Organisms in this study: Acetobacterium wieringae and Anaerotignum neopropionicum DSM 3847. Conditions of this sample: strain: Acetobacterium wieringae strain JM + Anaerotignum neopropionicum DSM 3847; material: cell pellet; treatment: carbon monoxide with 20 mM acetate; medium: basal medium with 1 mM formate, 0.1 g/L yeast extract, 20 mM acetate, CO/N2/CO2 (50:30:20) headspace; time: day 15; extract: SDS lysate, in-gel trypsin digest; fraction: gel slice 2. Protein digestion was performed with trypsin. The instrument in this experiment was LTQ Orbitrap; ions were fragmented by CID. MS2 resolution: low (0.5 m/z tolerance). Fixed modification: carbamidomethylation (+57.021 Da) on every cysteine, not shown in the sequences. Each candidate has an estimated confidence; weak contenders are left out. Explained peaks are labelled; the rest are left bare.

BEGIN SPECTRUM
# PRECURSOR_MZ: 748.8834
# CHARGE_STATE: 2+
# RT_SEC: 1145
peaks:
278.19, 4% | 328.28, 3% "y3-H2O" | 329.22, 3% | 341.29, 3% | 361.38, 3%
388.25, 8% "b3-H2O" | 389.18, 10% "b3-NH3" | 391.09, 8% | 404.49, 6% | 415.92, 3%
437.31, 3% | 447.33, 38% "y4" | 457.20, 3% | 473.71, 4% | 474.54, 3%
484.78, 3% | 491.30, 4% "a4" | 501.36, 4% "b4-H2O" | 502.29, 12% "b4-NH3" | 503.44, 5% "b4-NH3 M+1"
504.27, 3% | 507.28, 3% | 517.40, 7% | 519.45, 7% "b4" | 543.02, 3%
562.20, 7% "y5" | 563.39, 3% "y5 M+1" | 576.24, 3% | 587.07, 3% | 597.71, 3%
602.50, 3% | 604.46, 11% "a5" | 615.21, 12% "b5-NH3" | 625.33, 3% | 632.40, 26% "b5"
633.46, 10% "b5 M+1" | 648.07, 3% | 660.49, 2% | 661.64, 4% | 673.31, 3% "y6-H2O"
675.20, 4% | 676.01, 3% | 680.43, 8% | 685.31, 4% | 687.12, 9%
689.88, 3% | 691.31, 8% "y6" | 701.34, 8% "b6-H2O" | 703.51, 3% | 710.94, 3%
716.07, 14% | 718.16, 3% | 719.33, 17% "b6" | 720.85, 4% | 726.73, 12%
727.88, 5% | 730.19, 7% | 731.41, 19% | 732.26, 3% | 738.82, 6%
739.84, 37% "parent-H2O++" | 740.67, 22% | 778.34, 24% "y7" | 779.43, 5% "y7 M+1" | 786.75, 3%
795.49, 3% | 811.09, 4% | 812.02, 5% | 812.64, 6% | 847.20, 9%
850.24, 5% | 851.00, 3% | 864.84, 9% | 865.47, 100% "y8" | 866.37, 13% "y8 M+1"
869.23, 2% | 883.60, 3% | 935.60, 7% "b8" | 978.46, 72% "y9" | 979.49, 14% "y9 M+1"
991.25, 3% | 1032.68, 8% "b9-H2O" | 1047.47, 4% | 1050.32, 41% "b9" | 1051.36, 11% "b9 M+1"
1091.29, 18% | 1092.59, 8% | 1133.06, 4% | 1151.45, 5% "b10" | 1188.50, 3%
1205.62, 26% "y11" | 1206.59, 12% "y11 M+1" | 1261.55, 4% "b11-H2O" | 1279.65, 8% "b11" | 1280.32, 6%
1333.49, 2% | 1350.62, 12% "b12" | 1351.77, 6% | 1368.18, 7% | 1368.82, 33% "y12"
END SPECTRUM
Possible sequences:
- KYNLISSEDTQAK [0.99]
Molecular formula: C64H105N17O24
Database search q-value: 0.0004
Protein: Ig domain-containing protein (FXB42_07885, A0A5D0WN88)
Residues: 880-892
Precursor neutral mass: 1495.752 Da
Residues the ladder does not order: N3-L4